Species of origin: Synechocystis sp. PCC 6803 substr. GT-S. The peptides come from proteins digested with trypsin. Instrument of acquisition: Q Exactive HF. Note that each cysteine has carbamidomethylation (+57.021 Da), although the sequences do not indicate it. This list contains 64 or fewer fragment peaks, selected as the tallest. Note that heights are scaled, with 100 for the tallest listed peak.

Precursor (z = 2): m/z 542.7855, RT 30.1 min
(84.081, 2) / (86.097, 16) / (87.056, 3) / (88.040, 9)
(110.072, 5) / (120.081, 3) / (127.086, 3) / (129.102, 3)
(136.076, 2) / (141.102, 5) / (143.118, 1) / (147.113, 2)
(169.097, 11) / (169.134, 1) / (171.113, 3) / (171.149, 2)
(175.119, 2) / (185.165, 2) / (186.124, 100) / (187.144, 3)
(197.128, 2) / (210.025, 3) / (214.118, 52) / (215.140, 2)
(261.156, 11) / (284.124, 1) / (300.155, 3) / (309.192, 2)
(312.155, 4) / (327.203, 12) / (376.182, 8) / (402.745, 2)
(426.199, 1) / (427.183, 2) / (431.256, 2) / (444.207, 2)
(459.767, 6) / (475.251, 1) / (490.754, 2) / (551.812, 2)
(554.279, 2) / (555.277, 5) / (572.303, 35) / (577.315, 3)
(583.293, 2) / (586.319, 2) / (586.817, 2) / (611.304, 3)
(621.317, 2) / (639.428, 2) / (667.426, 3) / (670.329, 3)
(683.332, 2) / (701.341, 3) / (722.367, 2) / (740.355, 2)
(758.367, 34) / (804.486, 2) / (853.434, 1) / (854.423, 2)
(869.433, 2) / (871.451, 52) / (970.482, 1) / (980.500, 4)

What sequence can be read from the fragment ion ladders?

Taking the precursor at m/z 542.7855 with its charge of 2+, we get a neutral mass of 1083.556 Da.

y series, C-terminal end first, starting from the mass of water plus a proton (19.018):
y1 147.113: +128.095 = K
y2 261.156: +114.043 = N
y3 376.182: +115.026 = D
y4 475.251: +99.069 = V
y5 572.303: +97.052 = P
y6 701.341: +129.038 = E
y7 758.367: +57.026 = G
y8 871.451: +113.084 = L/I
Going from the last y ion to the whole peptide (MH+): 213.11 = a gap that may be G + R, or N + V (this step gives no order)

Starting from a proton (1.007), the b series reads from the N-terminus:
b2 214.118: +213.111 = a gap that may be G + R, or N + V (this step gives no order)
b3 327.203: +113.085 = L/I

Putting the steps together: <gap 213.111>LGEPVDNK. This is not a full sequence. L = Leu or Ile.

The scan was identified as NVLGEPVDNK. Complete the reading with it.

213.111 Da is NV, whose residues add up to 213.111.
Its calculated mass is 1083.556 Da, and the precursor gives 1083.556.

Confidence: almost certain, 99%
Peak labels:
84.081	Imm-K-NH3
86.097	Imm-L/I
87.056	a1
88.040	Imm-D
129.102	y1-H2O
143.118	internal LG-CO
147.113	y1
169.134	internal PV-CO
171.113	internal LG
186.124	a2
197.128	internal PV
214.118	b2
261.156	y2
284.124	internal GEP
300.155	internal LGE
309.192	b3-H2O
312.155	internal PVD
327.203	b3
376.182	y3
426.199	internal PVDN
475.251	y4
555.277	y5-NH3
572.303	y5
683.332	y6-H2O
701.341	y6
740.355	y7-H2O
758.367	y7
853.434	y8-H2O
854.423	y8-NH3
871.451	y8